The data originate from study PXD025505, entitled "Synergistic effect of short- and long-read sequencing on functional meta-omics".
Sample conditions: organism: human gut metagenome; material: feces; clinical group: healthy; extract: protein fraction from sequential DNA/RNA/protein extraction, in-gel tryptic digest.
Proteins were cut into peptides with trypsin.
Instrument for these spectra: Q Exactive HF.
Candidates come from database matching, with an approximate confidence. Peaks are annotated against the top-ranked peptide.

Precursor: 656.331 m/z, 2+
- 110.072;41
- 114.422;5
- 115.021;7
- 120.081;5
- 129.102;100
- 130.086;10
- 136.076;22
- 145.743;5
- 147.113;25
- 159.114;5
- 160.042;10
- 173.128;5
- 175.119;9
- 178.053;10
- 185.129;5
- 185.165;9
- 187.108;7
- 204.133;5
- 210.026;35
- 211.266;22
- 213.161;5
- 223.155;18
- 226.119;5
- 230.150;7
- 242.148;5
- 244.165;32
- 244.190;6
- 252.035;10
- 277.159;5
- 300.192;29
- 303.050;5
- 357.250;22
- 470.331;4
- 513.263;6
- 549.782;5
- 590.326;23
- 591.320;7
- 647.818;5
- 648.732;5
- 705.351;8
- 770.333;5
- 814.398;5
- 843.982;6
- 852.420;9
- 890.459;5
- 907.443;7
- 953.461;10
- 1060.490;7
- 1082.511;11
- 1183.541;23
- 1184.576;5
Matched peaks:
  175.119 y1
  590.326 y6
  705.351 y7
  852.420 y8
  953.461 y9
  1082.511 y10
  230.150 b2
  647.818 precursor-NH3^2
  120.081 F immonium
Assignment: KTETFDGSISAR
Chance of being right: 99%
Bonds covered: 6 of 11
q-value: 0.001
Measured neutral mass: 1310.647 Da